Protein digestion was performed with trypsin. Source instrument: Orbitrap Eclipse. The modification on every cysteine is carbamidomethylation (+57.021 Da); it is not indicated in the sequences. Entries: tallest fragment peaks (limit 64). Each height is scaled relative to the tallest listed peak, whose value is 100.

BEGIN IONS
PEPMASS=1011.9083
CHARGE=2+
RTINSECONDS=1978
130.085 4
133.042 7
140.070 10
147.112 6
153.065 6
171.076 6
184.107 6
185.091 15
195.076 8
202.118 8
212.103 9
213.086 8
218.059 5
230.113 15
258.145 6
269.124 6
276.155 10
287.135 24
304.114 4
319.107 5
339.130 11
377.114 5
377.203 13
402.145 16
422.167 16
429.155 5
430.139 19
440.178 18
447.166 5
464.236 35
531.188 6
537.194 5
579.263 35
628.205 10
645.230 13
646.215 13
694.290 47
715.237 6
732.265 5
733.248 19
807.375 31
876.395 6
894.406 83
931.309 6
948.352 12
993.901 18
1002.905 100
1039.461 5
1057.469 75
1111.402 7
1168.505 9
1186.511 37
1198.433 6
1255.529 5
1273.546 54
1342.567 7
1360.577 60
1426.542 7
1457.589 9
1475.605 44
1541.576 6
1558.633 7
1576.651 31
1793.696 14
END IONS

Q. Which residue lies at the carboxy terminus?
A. Lysine (K).

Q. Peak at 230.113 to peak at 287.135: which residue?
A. The gap comes to 57.022. The residue that fits is glycine (G), residue mass 57.021.

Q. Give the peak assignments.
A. 130.09 [y1-NH3] | 133.04 [imm(C(cam))] | 147.11 [y1] | 202.12 [a2] | 212.10 [b2-H2O] | 213.09 [b2-NH3] | 218.06 [GC internal] | 230.11 [b2] | 258.15 [y2-H2O] | 269.12 [b3-H2O] | 276.16 [y2] | 287.14 [b3] | 304.11 [TDS internal] | 319.11 [TGC internal] | 377.11 [CTD internal] | 377.20 [y3] | 429.16 [b4-H2O] | 430.14 [b4-NH3] | 447.17 [b4] | 464.24 [y4] | 531.19 [b5-NH3] | 579.26 [y5] | 645.23 [b6-H2O] | 646.22 [b6-NH3] | 694.29 [y6] | 732.27 [b7-H2O] | 733.25 [b7-NH3] | 807.38 [y7] | 876.40 [y8-H2O] | 894.41 [y8] | 1002.91 [prec-H2O²⁺] | 1039.46 [y9-H2O] | 1057.47 [y9] | 1111.40 [b10-H2O] | 1168.51 [y10-H2O] | 1186.51 [y10] | 1198.43 [b11-H2O] | 1255.53 [y11-H2O] | 1273.55 [y11] | 1342.57 [y12-H2O] | 1360.58 [y12] | 1426.54 [b13-H2O] | 1457.59 [y13-H2O] | 1475.61 [y13] | 1541.58 [b14-H2O] | 1558.63 [y14-H2O] | 1576.65 [y14] | 1793.70 [y16]

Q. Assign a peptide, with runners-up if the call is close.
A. QTGCTDSSEYSLDDSTEK [almost certain, 99%]

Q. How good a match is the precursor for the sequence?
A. Against the calculated m/z of 1011.9077, the error is +0.6 ppm.

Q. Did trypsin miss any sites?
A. The peptide contains none.

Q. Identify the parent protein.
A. Tic22-like family protein (KIW84_012783, A0A9D5BIU7, Pisum sativum), residues 389 to 406.

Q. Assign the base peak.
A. The annotation at m/z 1002.905 is prec-H2O²⁺, which stands for the whole peptide after loss of water.